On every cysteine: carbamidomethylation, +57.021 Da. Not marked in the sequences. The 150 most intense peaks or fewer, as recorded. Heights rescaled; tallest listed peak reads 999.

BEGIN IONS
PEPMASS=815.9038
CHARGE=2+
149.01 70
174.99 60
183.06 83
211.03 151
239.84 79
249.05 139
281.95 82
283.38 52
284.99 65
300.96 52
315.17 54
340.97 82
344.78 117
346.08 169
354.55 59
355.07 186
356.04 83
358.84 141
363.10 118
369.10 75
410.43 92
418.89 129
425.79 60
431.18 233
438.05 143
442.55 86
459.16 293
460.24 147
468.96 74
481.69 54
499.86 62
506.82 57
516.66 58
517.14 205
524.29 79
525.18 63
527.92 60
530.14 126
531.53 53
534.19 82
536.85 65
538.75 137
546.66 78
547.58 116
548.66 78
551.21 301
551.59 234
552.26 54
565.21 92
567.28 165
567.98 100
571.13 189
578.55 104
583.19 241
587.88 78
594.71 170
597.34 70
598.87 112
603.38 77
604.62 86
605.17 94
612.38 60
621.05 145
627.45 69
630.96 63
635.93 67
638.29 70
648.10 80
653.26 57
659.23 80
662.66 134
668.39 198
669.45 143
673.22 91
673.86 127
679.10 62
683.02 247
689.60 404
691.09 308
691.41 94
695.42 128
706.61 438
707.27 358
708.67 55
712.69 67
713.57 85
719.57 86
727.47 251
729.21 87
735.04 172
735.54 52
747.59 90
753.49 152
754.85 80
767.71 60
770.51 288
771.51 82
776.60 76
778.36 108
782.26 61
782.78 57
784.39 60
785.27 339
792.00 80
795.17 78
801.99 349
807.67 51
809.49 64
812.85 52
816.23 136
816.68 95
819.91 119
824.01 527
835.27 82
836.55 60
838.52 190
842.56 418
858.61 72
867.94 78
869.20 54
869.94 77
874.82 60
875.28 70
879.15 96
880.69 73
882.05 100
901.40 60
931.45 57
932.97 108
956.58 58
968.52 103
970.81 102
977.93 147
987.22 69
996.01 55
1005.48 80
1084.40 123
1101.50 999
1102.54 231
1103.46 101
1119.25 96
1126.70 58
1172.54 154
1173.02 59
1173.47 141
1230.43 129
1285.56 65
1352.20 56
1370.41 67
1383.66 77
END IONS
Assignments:
ion	m/z
y1 +R	174.99
y5	691.09
y9	1101.50
y9^2+	551.21
y10 +A	1172.54
y11 +I	1285.56
b2 +[Gln->pyro-Glu]-QH	249.05
b3 +P	346.08
b4 +I	459.16
b5 +A	530.14
b6 +P	627.45
y5-18	673.22
b7-17	707.27
a4	431.18
y9 isotope	1102.54
Call: [Gln->pyro-Glu]-QHPIAPPSEPQQYR (confidence 99%)
Calculated monoisotopic mass: 1629.7900 Da; Error: +1.9 ppm; Matched intensity: 19%; Cleavages seen: 7 of 13; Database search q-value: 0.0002; Taxon: Trichodesmium erythraeum; Measured neutral mass: 1629.793 Da

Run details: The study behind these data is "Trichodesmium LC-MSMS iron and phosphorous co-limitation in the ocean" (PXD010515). The sample was obtained from Trichodesmium erythraeum IMS101. Proteins extracted, embedded in polyacrylamide tube gel, reduced, alkylated, trypsin digested, peptides extracted; label-free LC-MS/MS on Orbitrap Fusion. Recorded for this sample: strain: IMS101. Peptides were generated by digestion with trypsin. Acquisition instrument: Orbitrap Fusion. Low-resolution MS/MS; allow 0.5 m/z on fragment masses.